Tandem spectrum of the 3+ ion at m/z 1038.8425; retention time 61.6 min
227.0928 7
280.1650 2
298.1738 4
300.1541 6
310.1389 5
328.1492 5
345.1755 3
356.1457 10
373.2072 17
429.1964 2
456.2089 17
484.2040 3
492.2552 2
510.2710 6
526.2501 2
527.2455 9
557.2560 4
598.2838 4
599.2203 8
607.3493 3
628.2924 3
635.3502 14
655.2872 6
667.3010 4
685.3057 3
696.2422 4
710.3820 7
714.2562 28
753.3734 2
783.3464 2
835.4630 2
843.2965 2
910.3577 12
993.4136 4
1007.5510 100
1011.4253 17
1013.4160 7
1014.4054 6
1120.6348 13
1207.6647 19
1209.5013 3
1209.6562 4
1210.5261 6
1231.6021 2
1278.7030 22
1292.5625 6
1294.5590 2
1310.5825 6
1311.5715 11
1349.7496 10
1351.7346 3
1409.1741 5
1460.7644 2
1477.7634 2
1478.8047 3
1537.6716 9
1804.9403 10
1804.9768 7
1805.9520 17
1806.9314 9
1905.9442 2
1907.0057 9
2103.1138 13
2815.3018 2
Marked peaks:
- y3 +PEK, 373.2072
- y4 +H, 510.2710
- y6 +SL, 710.3820
- y9 +PSL, 1007.5510
- y10 +L, 1120.6348
- y11 +S, 1207.6647
- y12 +A, 1278.7030
- y13 +A, 1349.7496
- y17, 1804.9403
- b3 +VAE, 300.1541
- b5 +PE, 526.2501
- b6 +E, 655.2872
- b8 +GA, 783.3464
- b13, 1310.5825
- y4-H2O, 492.2552
- y14-NH3, 1460.7644
- b13-H2O, 1292.5625
- internal PVT-H2O, 280.1650
- internal PVT, 298.1738
- internal PTE-H2O, 310.1389
- internal PTE, 328.1492
- internal EPE, 356.1457
- internal TPTE, 429.1964
- internal PTEQ, 456.2089
- internal PEEGA, 484.2040
- internal PTEQA, 527.2455
- internal PTEQAA, 598.2838
- internal PSLSLH, 635.3502
- y17 isotope, 1805.9520
Best match: VAEPEEGADDPVTPTEQAASLPSLSLHPEK
Posterior probability: 90%
Modifications: none
Formula: C134H212N34O51
Precursor mass error: +0.5 ppm
Bonds covered: 13 of 29
Source protein: Tyrosine specific protein phosphatases domain-containing protein (SMACR_01950, A0A8S8ZKK4)
Residues: 352-381
Neutral mass: 3113.506 Da
Order taken from the database: V1-E3, P4-E5, G7-A8, D9-T13, P14-Q17, P22-L24, S25-L26, P28-K30

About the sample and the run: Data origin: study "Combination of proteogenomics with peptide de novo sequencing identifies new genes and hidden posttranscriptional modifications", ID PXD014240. The sample was sourced from Sordaria macrospora. Experimental condition: strain: R19027 (wild type); genotype: wild type; genome: PRJNA391581; material: mycelium; time: 7 days; medium: BMM liquid medium; method: trypsin digestion, pH 8. Proteolysis: trypsin.